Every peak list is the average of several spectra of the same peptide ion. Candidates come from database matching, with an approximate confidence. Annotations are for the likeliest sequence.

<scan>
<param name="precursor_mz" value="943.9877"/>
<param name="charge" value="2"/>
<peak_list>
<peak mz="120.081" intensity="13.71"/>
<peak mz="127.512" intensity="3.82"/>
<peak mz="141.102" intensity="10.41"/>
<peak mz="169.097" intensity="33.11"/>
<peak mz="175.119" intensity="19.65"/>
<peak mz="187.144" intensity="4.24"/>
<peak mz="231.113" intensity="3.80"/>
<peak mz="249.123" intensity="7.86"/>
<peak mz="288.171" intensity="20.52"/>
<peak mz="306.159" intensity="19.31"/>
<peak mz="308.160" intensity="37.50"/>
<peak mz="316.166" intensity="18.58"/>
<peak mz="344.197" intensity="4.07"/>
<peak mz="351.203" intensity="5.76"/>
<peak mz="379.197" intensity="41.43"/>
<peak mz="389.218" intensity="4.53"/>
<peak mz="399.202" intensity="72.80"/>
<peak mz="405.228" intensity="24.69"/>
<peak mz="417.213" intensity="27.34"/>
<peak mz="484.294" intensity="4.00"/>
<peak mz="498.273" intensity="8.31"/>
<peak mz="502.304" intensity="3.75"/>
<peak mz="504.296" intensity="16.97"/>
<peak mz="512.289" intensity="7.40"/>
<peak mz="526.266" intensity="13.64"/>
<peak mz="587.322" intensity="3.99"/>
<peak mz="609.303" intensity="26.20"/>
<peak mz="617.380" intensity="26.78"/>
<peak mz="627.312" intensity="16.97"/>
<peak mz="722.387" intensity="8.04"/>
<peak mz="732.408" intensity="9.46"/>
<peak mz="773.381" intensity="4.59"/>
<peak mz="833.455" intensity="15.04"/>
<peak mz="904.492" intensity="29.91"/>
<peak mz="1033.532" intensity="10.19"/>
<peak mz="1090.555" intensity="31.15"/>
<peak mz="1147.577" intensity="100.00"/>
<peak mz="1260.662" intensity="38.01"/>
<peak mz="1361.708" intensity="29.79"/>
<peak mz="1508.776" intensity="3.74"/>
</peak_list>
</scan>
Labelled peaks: 175.119 y1, 306.159 y2, 405.228 y3, 504.296 y4, 617.380 y5, 732.408 y6, 833.455 y7, 904.492 y8, 1033.532 y9, 1090.555 y10, 1147.577 y11, 1260.662 y12, 1361.708 y13, 1508.776 y14, 308.160 b3, 379.197 b4, 526.266 b5, 627.312 b6, 609.303 b6-18, 722.387 b7-18, 351.203 a4, 498.273 a5, 141.102 internal PA-28, 169.097 internal PA, 231.113 internal VM, 249.123 internal FT, 316.166 internal PAF, 417.213 internal PAFT, 587.322 internal PAFTLG, 120.081 imm F
Leading candidate: Q(pyro)VPAFTLGGEATDIVVMR
Est. probability: 99%
Also possible: none in contention
Mods: cyclisation to pyroglutamate on Q1
Chemical formula: C84H135N21O26S
Monoisotopic mass: 1885.9608 Da
Explained intensity: 83%

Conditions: Species sampled: Escherichia coli. Note that fragmentation was by HCD.